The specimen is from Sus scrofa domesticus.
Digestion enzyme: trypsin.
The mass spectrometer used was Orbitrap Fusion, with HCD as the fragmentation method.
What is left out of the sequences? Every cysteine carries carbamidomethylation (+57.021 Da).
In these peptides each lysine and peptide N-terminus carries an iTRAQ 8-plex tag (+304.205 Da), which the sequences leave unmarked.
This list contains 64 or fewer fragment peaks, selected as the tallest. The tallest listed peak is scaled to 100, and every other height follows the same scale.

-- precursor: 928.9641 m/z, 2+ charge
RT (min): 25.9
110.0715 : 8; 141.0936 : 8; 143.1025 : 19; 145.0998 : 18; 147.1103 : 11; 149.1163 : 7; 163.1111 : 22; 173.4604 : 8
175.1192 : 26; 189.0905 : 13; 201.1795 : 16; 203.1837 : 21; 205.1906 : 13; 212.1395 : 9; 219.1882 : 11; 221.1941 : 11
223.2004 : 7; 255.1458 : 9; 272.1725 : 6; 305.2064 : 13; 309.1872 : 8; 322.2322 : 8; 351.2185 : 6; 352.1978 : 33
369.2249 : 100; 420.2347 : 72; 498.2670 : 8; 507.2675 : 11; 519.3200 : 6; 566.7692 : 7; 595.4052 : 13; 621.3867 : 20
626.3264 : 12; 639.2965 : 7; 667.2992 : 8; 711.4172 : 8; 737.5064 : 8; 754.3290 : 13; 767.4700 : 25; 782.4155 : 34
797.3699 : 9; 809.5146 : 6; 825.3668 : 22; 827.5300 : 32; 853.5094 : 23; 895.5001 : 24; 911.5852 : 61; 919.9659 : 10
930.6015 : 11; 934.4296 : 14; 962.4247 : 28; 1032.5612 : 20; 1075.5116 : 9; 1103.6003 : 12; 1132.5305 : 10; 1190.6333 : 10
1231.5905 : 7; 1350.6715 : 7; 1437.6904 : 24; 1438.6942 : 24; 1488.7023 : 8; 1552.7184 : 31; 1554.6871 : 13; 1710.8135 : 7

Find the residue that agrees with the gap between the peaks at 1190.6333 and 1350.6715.
Observed difference: 160.0382. Matching residue: cysteine (C) with carbamidomethylation. Residue mass: 160.0306.

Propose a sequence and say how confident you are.
DSCSAHLGVQEPPR (0.99)

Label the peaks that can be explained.
imm(H) 110.0715; y1 175.1192; y2-NH3 255.1458; y2 272.1725; y3-NH3 352.1978; y3 369.2249; b1 420.2347; y4 498.2670; b2 507.2675; b8²⁺ 566.7692; y5 626.3264; a3 639.2965; b3 667.2992; b4 754.3290; y7 782.4155; b5 825.3668; y8 895.5001; precursor-H2O²⁺ 919.9659; a6 934.4296; b6 962.4247; y9 1032.5612; b7 1075.5116; y10 1103.6003; b8 1132.5305; y11 1190.6333; b9 1231.5905; y12 1350.6715; y13 1437.6904; y13 iso1 1438.6942; b11 1488.7023

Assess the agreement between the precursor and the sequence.
From the calculated m/z, 928.9650, an error of -0.9 ppm follows.

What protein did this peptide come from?
Titin (A0A480SN35), residues 2760 to 2773 (shared; other genes: 1).